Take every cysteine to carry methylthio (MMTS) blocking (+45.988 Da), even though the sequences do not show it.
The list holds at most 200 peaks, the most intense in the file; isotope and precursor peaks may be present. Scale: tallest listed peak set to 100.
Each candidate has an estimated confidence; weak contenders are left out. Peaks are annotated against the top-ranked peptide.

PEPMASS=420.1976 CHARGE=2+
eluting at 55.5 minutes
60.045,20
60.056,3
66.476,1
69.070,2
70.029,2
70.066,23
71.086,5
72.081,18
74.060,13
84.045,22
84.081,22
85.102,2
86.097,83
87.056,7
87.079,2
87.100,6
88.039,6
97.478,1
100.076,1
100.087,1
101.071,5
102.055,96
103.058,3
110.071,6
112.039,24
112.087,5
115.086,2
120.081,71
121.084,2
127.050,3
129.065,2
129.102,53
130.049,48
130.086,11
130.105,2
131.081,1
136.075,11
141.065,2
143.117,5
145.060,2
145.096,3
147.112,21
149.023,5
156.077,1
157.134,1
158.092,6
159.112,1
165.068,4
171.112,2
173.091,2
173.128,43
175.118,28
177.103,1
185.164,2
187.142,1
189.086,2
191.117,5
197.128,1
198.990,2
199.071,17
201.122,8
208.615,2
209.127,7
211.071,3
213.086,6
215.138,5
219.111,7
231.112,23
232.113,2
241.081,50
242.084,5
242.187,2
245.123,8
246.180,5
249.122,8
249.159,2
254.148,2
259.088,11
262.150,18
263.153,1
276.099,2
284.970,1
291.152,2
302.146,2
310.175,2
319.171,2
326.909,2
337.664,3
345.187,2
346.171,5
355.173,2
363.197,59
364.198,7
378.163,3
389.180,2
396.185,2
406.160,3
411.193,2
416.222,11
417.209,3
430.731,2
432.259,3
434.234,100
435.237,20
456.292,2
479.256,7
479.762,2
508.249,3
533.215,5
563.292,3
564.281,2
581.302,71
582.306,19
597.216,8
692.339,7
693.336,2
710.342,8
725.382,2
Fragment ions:
175.12	y1+ +R
262.15	y2+ +S
363.20	y3+ +T
434.23	y4+ +A
581.30	y5+ +F
291.15	y5++
710.34	y6+ +E
130.05	b1+ +(ac)-S
259.09	b2+ +E
406.16	b3+ +F
158.09	y1-NH3+
245.12	y2-NH3+
345.19	y3-H2O+
346.17	y3-NH3+
416.22	y4-H2O+
417.21	y4-NH3+
208.62	y4-H2O++
563.29	y5-H2O+
564.28	y5-NH3+
692.34	y6-H2O+
241.08	b2-H2O+
102.06	a1+
378.16	a3+
411.19	precursor-H2O++
145.10	internal AT-CO
173.09	internal AT
189.09	internal TS
191.12	internal FA-CO
219.11	internal FA
60.05	imm. S
74.06	imm. T
84.05	imm. E-H2O
112.09	imm. R-NH3
120.08	imm. F
103.06	a1+ isotope
121.08	imm. F isotope
242.08	b2-H2O+ isotope
263.15	y2+ isotope
364.20	y3+ isotope
435.24	y4+ isotope
582.31	y5+ isotope
693.34	y6-H2O+ isotope
Ranking:
1. (ac)-SEFATSR - very high, 99%
Precursor error: -1.7 ppm | Bonds covered: 6 of 6 | Protein: High-affinity glucose transporter HXT2 (HXT2, P23585) | Protein positions: 2-8 | Taxon: Saccharomyces cerevisiae | Residues whose order the peaks leave open: none

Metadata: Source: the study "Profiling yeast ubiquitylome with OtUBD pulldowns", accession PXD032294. The sample under study is from Saccharomyces cerevisiae. The study tests an affinity resin built from a high-affinity ubiquitin-binding domain (OtUBD) for enriching ubiquitylated proteins from budding yeast lysates. One experiment compares OtUBD resin with a control resin under native and denaturing lysis. A second compares OtUBD-enriched ubiquitylomes of wild-type yeast with E3 ligase deletion strains (bre1Δ, pib1Δ) by label-free quantitation. Recorded for this sample: material: whole cell lysate, affinity pulldown eluate; medium: YPD; time: mid-exponential phase. Cleavage enzyme: trypsin. Spectra were acquired on Q Exactive.